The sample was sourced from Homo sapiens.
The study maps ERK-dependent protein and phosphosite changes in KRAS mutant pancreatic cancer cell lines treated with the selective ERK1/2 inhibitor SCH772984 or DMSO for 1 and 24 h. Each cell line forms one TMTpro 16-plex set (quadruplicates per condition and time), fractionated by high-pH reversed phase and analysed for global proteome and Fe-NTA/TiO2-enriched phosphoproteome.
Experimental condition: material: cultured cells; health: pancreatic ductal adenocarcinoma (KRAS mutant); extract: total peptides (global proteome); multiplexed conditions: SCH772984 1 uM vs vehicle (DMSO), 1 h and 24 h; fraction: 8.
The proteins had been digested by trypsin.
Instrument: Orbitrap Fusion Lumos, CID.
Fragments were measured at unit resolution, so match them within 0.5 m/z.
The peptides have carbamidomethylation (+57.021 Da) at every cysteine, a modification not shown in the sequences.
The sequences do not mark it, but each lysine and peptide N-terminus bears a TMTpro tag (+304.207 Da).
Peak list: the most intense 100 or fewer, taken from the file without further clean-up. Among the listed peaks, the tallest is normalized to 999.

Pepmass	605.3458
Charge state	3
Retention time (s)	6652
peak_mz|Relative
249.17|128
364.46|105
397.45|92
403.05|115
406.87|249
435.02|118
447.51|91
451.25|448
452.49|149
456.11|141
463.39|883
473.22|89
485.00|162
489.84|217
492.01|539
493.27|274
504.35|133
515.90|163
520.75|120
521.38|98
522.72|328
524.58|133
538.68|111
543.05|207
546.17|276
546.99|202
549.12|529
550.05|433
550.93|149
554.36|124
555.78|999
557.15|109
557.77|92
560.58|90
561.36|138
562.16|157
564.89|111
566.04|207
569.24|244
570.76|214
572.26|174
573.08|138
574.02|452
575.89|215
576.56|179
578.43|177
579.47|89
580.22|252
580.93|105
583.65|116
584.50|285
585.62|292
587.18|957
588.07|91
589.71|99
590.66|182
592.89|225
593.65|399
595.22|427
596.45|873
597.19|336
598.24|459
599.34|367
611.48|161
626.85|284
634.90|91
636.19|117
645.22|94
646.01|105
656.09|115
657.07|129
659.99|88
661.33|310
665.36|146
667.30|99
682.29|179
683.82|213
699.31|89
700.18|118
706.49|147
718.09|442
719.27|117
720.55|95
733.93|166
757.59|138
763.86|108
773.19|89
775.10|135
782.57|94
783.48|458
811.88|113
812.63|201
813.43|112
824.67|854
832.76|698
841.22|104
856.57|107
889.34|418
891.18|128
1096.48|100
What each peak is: 249.17 is y2 +VM; 493.27 is y4 +PM(+15.99); 718.09 is y6 +PQ; 889.34 is y8 +GN; 699.31 is b4; 812.63 is b5 +L; 492.01 is b7(2+) +LG; 549.12 is b8(2+) +N; 597.19 is b9(2+) +P; 661.33 is b10(2+) +Q; 783.48 is b12(2+) +PM(+15.99); 832.76 is b13(2+) +V; 719.27 is y6+i; 813.43 is b5+i
Rank 1: LAPLLLGNPQPM(+15.99)VM (confidence 70%); else LAPLLLGNPQPMVM(+15.99) (confidence 20%)
Protein's organism: Homo sapiens | Neutral mass: 1813.016 Da